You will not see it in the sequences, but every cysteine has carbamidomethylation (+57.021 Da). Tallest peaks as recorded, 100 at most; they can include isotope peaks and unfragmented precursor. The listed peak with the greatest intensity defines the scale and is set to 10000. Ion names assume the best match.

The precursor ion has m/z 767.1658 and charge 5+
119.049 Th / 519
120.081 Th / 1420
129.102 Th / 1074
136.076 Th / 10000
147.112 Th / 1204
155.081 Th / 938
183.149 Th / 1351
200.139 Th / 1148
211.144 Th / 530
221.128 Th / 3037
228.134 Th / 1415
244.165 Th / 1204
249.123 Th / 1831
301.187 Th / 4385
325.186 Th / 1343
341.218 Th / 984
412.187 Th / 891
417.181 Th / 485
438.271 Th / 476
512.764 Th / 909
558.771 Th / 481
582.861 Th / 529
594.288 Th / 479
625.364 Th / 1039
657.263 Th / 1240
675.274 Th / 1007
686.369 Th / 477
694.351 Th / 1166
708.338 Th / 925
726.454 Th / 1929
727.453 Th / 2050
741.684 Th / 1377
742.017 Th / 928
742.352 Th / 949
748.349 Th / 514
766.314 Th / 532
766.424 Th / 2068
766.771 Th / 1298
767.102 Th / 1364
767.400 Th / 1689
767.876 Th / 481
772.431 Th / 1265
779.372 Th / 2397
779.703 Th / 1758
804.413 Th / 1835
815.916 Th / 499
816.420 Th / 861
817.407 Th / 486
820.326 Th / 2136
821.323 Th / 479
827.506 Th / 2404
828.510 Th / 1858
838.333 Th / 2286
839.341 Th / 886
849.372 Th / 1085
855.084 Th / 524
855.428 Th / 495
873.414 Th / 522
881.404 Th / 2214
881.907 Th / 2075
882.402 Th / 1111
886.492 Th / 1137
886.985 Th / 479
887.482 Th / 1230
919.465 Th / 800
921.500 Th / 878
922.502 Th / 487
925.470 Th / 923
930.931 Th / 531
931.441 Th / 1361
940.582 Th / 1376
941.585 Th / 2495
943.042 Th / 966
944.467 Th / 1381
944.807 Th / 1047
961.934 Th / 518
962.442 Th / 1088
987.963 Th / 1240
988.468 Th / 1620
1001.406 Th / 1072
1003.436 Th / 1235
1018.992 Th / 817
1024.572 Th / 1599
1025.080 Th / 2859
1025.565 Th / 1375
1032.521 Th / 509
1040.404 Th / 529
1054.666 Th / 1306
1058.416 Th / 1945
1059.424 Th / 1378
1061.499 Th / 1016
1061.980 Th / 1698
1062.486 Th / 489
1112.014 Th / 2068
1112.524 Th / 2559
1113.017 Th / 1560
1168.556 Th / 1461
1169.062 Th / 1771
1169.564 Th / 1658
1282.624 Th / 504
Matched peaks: 147.11 y1, 301.19 y3, 625.36 y6, 772.43 y7, 512.76 y9^2+, 881.40 y15^2+, 930.93 y16^2+, 987.96 y17^2+, 1061.50 y18^2+, 1112.01 y19^2+, 741.68 y19^3+, 1168.56 y20^2+, 779.37 y20^3+, 855.08 y22^3+, 675.27 b6, 838.33 b7, 1001.41 b8, 1058.42 b9, 748.35 b13^2+, 129.10 y1-H2O, 657.26 b6-H2O, 820.33 b7-H2O, 1040.40 b9-H2O, 155.08 int GP, 183.15 int PL-CO, 200.14 int LN-CO, 211.14 int PL, 221.13 int TF-CO, 228.13 int LN, 249.12 int TF, 325.19 int PLN, 341.22 int LNL, 438.27 int PLNL, 120.08 imm. F, 136.08 imm. Y, 742.02 y19^3+ iso1, 742.35 y19^3+ iso2, 779.70 y20^3+ iso1, 821.32 b7-H2O iso1, 839.34 b7 iso1, 881.91 y15^2+ iso1, 882.40 y15^2+ iso2, 931.44 y16^2+ iso1, 988.47 y17^2+ iso1, 1059.42 b9 iso1, 1112.52 y19^2+ iso1, 1113.02 y19^2+ iso2, 1169.06 y20^2+ iso1, 1169.56 y20^2+ iso2
Shortlist:
* GHETYSYYGPLNLLTFNVGYHNEHHDFPNIPGK at M+1 90%
Mods: none
Formula: C177H244N46O51
Calculated mass: 3829.7914 Da
Matched intensity: 58%
Species: Homo sapiens
Stretches of unproven order: G1-S6, P10-L11, N12-L13, G19-H24, H25-D26, P28-I30, P31-G32

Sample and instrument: Organism of origin: Homo sapiens. Digestion enzyme: trypsin. How were the ions fragmented? By HCD.